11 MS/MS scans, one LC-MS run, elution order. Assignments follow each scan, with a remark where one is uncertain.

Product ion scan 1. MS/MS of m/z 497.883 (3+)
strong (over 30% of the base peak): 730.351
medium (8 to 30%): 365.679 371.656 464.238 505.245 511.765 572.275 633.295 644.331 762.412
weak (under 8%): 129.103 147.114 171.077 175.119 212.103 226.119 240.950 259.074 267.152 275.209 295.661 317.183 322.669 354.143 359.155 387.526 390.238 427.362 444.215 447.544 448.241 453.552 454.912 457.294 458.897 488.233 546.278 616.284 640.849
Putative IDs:
  QSSS(+79.97)PYEDKDKK - highly likely
PTMs: phosphorylation on S4 | Explained intensity: 12% | Source protein: Serine/arginine repetitive matrix protein 2 (Srrm2, Q8BTI8) | Species: Mus musculus | Order taken from the database: Q1-S4, P5-Y6, D8-K9
Identified fragments: {"147.114": "y_1", "275.209": "y_2", "390.238": "y_3", "317.183": "y_5++", "762.412": "y_6", "511.765": "y_8++", "129.103": "y_1-H2O", "546.278": "y_9-H3PO4++"}

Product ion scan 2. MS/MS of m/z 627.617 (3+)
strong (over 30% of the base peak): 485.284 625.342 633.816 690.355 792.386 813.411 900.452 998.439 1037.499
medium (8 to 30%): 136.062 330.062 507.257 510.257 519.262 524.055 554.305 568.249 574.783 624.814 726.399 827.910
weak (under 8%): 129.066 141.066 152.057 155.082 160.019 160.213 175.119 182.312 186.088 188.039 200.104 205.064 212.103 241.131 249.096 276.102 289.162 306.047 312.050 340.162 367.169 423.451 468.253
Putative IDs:
  AGAGM(+15.99)ITQHSSTAS(+79.97)PVNR - almost certain
PTMs: oxidation on M5 and phosphorylation on S14 | Explained intensity: 66% | Source protein: SAFB-like transcription modulator (Sltm, Q8CH25) | Species: Mus musculus | Order taken from the database: A1-G2, G4-Q8, S10-S14, P15-V16
Identified fragments: {"175.119": "y_1", "289.162": "y_2", "485.284": "y_4", "998.439": "y_9", "568.249": "y_10++", "129.066": "b_2", "200.104": "b_3", "468.253": "y_4-NH3", "554.305": "y_5-H3PO4", "625.342": "y_6-H3PO4", "900.452": "y_9-H3PO4", "519.262": "y_10-H3PO4++", "633.816": "y_12-H3PO4++", "690.355": "y_13-H3PO4++", "792.386": "y_15-H3PO4++", "827.910": "y_16-H3PO4++", "340.162": "b_5-CH4SO", "186.088": "int(GAG)", "205.064": "int(GM(+15.99))", "276.102": "int(AGM(+15.99))"}

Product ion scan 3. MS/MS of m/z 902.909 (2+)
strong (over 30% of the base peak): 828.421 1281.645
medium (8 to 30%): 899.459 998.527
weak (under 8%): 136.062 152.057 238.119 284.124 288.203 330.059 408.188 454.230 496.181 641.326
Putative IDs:
  STS(+79.97)PAPADVAPAQEDLR - more likely than not
  S(+79.97)TSPAPADVAPAQEDLR - less likely
  ST(+79.97)SPAPADVAPAQEDLR - less likely
Positional isomers that this scan does not fully resolve.
Source protein: Ras GTPase-activating protein-binding protein 1 (G3bp1, P97855) | Species: Mus musculus
Identified fragments, taking the likeliest candidate: {"288.203": "y_2", "828.421": "y_7", "899.459": "y_8", "998.527": "y_9", "1281.645": "y_12", "641.326": "y_12++", "284.124": "int(PAD)", "454.230": "int(PADVA)"}

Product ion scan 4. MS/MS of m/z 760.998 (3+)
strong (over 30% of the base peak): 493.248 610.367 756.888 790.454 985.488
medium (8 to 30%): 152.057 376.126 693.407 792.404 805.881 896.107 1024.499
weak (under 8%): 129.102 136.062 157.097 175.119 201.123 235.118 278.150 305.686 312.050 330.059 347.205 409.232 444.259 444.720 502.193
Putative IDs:
  SLS(+79.97)PSPDSSTAADPPT(+79.97)PPQLR - about even
  SLSPS(+79.97)PDSSTAADPPT(+79.97)PPQLR - less likely
Positional isomers that this scan does not fully resolve.
Identified fragments, taking the likeliest candidate: {"175.119": "y_1", "610.367": "y_5", "305.686": "y_5++", "444.720": "y_7++", "985.488": "y_8", "493.248": "y_8++", "201.123": "b_2", "693.407": "y_6-H3PO4", "347.205": "y_6-H3PO4++", "790.454": "y_7-H3PO4", "444.259": "y_8-H3PO4++", "376.126": "int(PPT(+79.97))"}

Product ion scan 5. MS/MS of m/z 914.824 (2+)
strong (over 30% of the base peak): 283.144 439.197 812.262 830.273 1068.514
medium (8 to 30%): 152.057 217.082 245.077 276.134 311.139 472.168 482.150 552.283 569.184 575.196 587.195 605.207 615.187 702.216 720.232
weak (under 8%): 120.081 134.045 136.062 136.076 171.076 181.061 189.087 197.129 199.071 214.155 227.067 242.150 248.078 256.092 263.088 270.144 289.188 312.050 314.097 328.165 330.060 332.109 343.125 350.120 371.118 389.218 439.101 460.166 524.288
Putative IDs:
  YFQISQDEDGS(+79.97)ESED - highly likely
  YFQIS(+79.97)QDEDGSESED - less likely
Positional isomers that this scan does not fully resolve.
PTMs: phosphorylation on S11 | Explained intensity: 51% | Source protein: Ribosomal protein eL22-like 1 (Rpl22l1, Q9D7S7) | Species: Mus musculus | Order taken from the database: Y1-F2, S5-E12
Identified fragments, taking the likeliest candidate: {"134.045": "y_1", "263.088": "y_2", "350.120": "y_3", "311.139": "b_2", "439.197": "b_3", "552.283": "b_4", "245.077": "y_2-H2O", "332.109": "y_3-H2O", "605.207": "y_6-H3PO4", "720.232": "y_7-H3PO4", "283.144": "a_2", "524.288": "a_4", "189.087": "int(ES-CO)", "199.071": "int(ES-H2O)", "214.155": "int(QI-CO)", "217.082": "int(ES)", "242.150": "int(QI)", "276.134": "int(FQ)", "389.218": "int(FQI)", "460.166": "int(SQDE)", "120.081": "imm F", "136.076": "imm Y"}

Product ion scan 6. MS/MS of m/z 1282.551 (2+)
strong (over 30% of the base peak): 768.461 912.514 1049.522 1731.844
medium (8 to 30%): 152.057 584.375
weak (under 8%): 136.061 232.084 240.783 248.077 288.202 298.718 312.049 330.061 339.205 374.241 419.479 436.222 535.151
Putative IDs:
  NSS(+79.97)PS(+79.97)ISPNTSFASDGSPSPLGGIK - less likely
  NSS(+79.97)PSIS(+79.97)PNTSFASDGSPSPLGGIK - less likely
  NS(+79.97)SPS(+79.97)ISPNTSFASDGSPSPLGGIK - less likely
  NS(+79.97)S(+79.97)PSISPNTSFASDGSPSPLGGIK - less likely
Positional isomers that this scan does not fully resolve.
Identified fragments, taking the likeliest candidate: {"374.241": "y_4", "584.375": "y_6", "768.461": "y_8", "912.514": "y_10", "1731.844": "y_18", "1049.522": "y_22-H3PO4++", "535.151": "b_5-H3PO4"}

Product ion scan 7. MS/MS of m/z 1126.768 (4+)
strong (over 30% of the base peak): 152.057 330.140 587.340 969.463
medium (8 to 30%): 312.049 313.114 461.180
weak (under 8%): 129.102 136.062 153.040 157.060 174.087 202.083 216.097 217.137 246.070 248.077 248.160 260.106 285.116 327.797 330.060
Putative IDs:
  NSQMLDEDDILSEMQKS(+79.97)PVVNLPDKTTGASQLQGS(+79.97)PEITK - less likely
  NSQMLDEDDILS(+79.97)EMQKSPVVNLPDKTTGASQLQGS(+79.97)PEITK - less likely
  NSQMLDEDDILSEMQKS(+79.97)PVVNLPDKTTGAS(+79.97)QLQGSPEITK - less likely
Positional isomers that this scan does not fully resolve.
Identified fragments, taking the likeliest candidate: {"248.160": "y_2", "587.340": "y_5", "969.463": "y_18++", "202.083": "b_2", "330.140": "b_3", "461.180": "b_4", "129.102": "y_1-H2O", "313.114": "b_3-NH3", "174.087": "a_2", "216.097": "int(SQ)", "260.106": "int(QM)"}

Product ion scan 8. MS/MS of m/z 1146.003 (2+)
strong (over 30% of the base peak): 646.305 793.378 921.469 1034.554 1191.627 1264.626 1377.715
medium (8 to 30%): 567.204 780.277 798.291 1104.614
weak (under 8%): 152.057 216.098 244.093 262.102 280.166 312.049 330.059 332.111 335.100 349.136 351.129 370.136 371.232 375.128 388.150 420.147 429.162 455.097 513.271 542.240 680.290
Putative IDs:
  SGSSS(+79.97)PDSEITELKFPSISQD - about even
  SGSS(+79.97)SPDSEITELKFPSISQD - less likely
  SGSSSPDS(+79.97)EITELKFPSISQD - less likely
  SGS(+79.97)SSPDSEITELKFPSISQD - less likely
Positional isomers that this scan does not fully resolve.
Source protein: CTP synthase 1 (Ctps1, P70698) | Species: Mus musculus
Identified fragments, taking the likeliest candidate: {"262.102": "y_2", "349.136": "y_3", "646.305": "y_6", "793.378": "y_7", "921.469": "y_8", "1034.554": "y_9", "1264.626": "y_11", "1377.715": "y_12", "244.093": "y_2-H2O", "332.111": "y_3-NH3", "388.150": "b_5-H3PO4", "216.098": "int(SQ)", "371.232": "int(ELK)", "429.162": "int(PDSE)", "513.271": "int(PSISQ)"}

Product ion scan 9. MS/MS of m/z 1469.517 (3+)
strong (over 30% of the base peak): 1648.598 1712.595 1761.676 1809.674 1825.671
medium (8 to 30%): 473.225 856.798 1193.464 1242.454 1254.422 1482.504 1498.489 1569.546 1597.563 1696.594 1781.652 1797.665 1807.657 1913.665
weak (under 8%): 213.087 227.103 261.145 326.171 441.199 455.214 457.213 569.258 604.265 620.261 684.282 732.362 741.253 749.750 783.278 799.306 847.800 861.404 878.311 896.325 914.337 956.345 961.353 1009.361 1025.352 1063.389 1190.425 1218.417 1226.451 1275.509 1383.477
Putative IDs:
  FSEMMDHM(+15.99)GGDEDVDLPEVDGADDDS(+79.97)QDS(+79.97)DDEKMPDLE - more likely than not
  FSEM(+15.99)MDHMGGDEDVDLPEVDGADDDS(+79.97)QDS(+79.97)DDEKMPDLE - less likely
  FSEMM(+15.99)DHMGGDEDVDLPEVDGADDDS(+79.97)QDS(+79.97)DDEKMPDLE - less likely
Positional isomers that this scan does not fully resolve.
Source protein: Prostaglandin E synthase 3 (Ptges3, Q9R0Q7) | Species: Mus musculus
Identified fragments, taking the likeliest candidate: {"261.145": "y_2", "473.225": "y_4", "604.265": "y_5", "732.362": "y_6", "861.404": "y_7", "741.253": "b_6", "878.311": "b_7", "1025.352": "b_8", "1254.422": "b_11", "1383.477": "b_12", "1498.489": "b_13", "749.750": "b_13++", "1597.563": "b_14", "1712.595": "b_15", "856.798": "b_15++", "1825.671": "b_16", "455.214": "y_4-H2O", "1275.509": "y_11-H3PO4", "1242.454": "y_22-H3PO4++", "961.353": "b_8-CH4SO", "1190.425": "b_11-CH4SO", "1648.598": "b_15-CH4SO", "847.800": "b_15-H2O++", "1761.676": "b_16-CH4SO", "1807.657": "b_16-H2O", "213.087": "int(PD)", "227.103": "int(PE)", "326.171": "int(DLP)", "441.199": "int(PEVD)", "457.213": "int(MPDL)", "569.258": "int(PEVDGA)"}

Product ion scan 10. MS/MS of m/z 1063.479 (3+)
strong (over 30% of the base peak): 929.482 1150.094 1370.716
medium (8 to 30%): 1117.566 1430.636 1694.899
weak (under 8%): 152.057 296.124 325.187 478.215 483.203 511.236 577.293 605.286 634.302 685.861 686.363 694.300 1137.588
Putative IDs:
  NS(+79.97)PMAQT(+79.97)PPC(+57.02)HLPNIPGVTSPGALIEDSK - highly likely
PTMs: phosphorylation on S2, phosphorylation on T7 and carbamidomethylation on C10 | Explained intensity: 86% | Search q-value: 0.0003 | Source protein: Eukaryotic translation initiation factor 4E-binding protein 2 (Eif4ebp2, P70445) | Species: Mus musculus | Order taken from the database: N1-T7, P8-L12, P13-I15, P16-V18, T19-S20, P21-I25, E26-K29
Identified fragments: {"478.215": "y_4", "929.482": "y_9", "1117.566": "y_11", "1370.716": "y_14", "685.861": "y_14++", "1694.899": "y_17", "1150.094": "y_22++", "686.363": "y_6-H2O", "483.203": "b_5-H3PO4", "325.187": "int(LPN)", "605.286": "int(PPC(+57.02)HL)"}

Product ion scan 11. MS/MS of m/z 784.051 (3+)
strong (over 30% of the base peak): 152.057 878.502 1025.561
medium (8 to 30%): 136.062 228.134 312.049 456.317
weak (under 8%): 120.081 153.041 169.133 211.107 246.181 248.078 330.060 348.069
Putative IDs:
  VQMTSLGSTGS(+79.97)PVFTFSSPIVK - less likely
  VQMTS(+79.97)LGSTGSPVFTFSSPIVK - less likely
  VQMTSLGS(+79.97)TGSPVFTFSSPIVK - less likely
Positional isomers that this scan does not fully resolve.
Identified fragments, taking the likeliest candidate: {"246.181": "y_2", "456.317": "y_4", "878.502": "y_8", "1025.561": "y_9", "228.134": "b_2", "211.107": "b_2-NH3", "120.081": "imm F"}

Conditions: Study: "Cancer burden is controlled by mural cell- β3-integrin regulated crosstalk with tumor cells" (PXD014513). Sample from Mus musculus. Proteins were subjected to digestion with trypsin. Analysis was carried out on Q Exactive Plus.